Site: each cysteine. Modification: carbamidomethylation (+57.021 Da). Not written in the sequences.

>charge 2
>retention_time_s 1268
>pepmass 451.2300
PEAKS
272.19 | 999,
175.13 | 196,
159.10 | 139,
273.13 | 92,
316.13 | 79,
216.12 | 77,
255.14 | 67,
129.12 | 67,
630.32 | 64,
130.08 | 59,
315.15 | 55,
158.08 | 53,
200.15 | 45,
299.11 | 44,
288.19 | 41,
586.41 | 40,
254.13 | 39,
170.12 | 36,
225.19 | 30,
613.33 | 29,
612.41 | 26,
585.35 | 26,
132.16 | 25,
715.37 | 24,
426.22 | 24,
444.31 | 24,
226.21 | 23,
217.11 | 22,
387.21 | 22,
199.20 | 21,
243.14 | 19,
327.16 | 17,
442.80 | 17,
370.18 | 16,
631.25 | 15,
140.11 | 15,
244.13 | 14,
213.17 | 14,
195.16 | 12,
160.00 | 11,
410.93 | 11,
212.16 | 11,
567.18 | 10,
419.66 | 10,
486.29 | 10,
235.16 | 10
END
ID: WEAKDPR
Match probability: 99%
Modified residues: none | Formula: C40H60N12O12 | Bond coverage: 4 of 6 | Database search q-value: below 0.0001 | Measured neutral mass: 900.445 Da | Order not shown by the fragments: A3-D5
Peak labels:
* 158.08 = y_1-NH3
* 175.13 = y_1
* 254.13 = y_2-H2O
* 255.14 = y_2-NH3
* 272.19 = y_2
* 288.19 = a_2
* 316.13 = b_2
* 586.41 = y_5
* 612.41 = b_5-H2O
* 613.33 = b_5-NH3
* 630.32 = b_5
* 631.25 = b_5 M+1
* 715.37 = y_6

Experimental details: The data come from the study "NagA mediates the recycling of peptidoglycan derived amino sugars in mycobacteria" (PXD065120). Taxon: Mycolicibacterium smegmatis. Conditions of this sample: material: whole cells; medium: Middlebrook 7H9; time: mid-exponential phase (OD600 0.8); genotype: wild type. Enzymatic digestion was performed using trypsin. Mass spectrometer: Orbitrap Fusion. Fragment masses are of low resolution, good to about 0.5 m/z.